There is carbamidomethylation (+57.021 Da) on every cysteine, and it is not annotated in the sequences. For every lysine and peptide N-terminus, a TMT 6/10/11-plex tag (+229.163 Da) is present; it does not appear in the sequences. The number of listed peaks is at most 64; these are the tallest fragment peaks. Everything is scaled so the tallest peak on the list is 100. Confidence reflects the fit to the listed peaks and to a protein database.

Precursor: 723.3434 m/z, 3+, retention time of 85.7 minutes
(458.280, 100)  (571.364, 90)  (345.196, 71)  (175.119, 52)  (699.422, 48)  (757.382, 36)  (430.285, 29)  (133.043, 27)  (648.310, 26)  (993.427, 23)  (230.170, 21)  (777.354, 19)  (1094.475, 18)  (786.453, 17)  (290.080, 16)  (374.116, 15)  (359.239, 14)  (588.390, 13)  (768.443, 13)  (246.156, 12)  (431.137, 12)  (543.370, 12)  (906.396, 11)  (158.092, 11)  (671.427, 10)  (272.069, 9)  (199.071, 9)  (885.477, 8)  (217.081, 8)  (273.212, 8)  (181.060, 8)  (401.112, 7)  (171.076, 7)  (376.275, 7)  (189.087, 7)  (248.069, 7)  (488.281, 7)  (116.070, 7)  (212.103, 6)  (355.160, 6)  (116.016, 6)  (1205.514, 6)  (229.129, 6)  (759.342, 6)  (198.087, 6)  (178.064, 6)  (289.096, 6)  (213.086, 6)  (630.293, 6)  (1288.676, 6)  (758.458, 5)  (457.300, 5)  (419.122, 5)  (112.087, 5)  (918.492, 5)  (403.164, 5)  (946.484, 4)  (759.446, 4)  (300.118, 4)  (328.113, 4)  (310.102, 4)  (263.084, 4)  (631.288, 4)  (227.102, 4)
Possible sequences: {"DILQSCQTSEECELAR": 0.99}
Modified residues: only the fixed ones
Theoretical neutral mass: 2167.0088 Da
Mass error: -0.2 ppm
Matched intensity: 80%
Backbone bonds with an ion: 15 of 15
Source protein: Multiple inositol polyphosphate phosphatase 1 (MINPP1, Q9UNW1)
Order not fixed by the main ion series: none
Fragment assignments: 175.119 y1, 246.156 y2, 359.239 y3, 488.281 y4, 648.310 y5, 777.354 y6, 906.396 y7, 993.427 y8, 1094.475 y9, 345.196 b1, 458.280 b2, 571.364 b3, 699.422 b4, 786.453 b5, 946.484 b6, 158.092 y1-NH3, 229.129 y2-NH3, 631.288 y5-NH3, 759.342 y6-H2O, 1205.514 y10-NH3, 768.443 b5-H2O, 430.285 a2, 543.370 a3, 671.427 a4, 758.458 a5, 918.492 a6, 171.076 internal TS-H2O, 189.087 internal TS, 199.071 internal SE-H2O, 217.081 internal SE, 248.069 internal SC, 272.069 internal EC-H2O, 289.096 internal CQ, 290.080 internal EC, 401.112 internal EEC-H2O, 403.164 internal CEL, 419.122 internal EEC, 112.087 Imm-R-NH3, 133.043 Imm-C(cam), 230.170 intact tag

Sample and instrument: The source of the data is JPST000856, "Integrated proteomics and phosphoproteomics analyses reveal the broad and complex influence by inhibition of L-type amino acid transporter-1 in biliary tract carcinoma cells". The material is from Homo sapiens. Sample details: strain: KKU-100; material: biliary tract cancer cells; extract: whole proteome. Digestion of the proteins employed trypsin. MS instrument: Q Exactive.